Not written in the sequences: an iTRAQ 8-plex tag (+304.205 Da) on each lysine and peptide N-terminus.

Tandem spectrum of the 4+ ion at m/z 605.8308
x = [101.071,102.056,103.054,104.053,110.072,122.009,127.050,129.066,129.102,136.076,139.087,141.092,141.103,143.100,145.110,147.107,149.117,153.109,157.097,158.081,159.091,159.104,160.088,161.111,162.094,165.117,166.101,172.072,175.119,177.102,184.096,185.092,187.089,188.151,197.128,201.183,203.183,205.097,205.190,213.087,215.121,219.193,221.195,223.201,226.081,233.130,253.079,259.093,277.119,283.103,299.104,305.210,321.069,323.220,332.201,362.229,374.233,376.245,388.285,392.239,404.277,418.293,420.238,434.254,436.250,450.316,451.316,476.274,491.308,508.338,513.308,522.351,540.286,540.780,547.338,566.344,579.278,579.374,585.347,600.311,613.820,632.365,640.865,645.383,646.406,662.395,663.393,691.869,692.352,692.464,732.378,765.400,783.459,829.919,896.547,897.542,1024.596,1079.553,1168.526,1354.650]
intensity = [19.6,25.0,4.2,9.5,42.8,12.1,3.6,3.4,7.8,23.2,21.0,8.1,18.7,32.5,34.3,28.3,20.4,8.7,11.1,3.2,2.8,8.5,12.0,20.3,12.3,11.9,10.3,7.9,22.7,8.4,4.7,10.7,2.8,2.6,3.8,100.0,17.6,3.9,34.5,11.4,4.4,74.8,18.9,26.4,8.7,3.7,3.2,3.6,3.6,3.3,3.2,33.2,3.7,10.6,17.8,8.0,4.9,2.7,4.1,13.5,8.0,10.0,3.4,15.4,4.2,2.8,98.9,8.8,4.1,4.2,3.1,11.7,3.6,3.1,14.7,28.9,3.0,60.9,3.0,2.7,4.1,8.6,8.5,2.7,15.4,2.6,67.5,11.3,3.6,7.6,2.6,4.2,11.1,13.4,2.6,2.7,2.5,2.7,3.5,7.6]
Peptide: SVGYRPDFVGFEVPDK
P(correct): 0.99
Chemical formula: C98[13C]14H170N26[15N]2O31
Monoisotopic mass: 2419.2997 Da
Share of listed intensity explained: 27%
Cleavages seen: 11 of 15
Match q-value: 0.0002
Protein match: Hypoxanthine phosphoribosyltransferase (A0A3Q1I231)
Protein positions: 171-186
Species: Acanthochromis polyacanthus
Order not fixed by the main ion series: G3-R5, P6-D7, V9-G10
Peak assignments: 102.056 = imm(E); 136.076 = imm(Y); 305.210 = tag ion; 332.201 = y3²⁺; 392.239 = b1; 434.254 = b5²⁺; 451.316 = y1; 491.308 = b2; 540.286 = b7²⁺; 566.344 = y2; 613.820 = b8²⁺; 645.383 = y3-H2O; 663.393 = y3; 691.869 = b10²⁺; 765.400 = b11²⁺; 829.919 = b12²⁺; 1079.553 = b7

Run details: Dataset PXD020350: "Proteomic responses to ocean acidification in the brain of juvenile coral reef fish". Sample species: Acanthochromis polyacanthus. Conditions of this sample: material: whole brain; time: juvenile, 5 weeks old; extract: protein, tryptic peptides, SCX fractionated; mixed channels: control and elevated CO2 (short-term, long-term, inter-generational) for sensitive and tolerant parental phenotypes. Protease for the digest: trypsin. MS used: Q Exactive HF.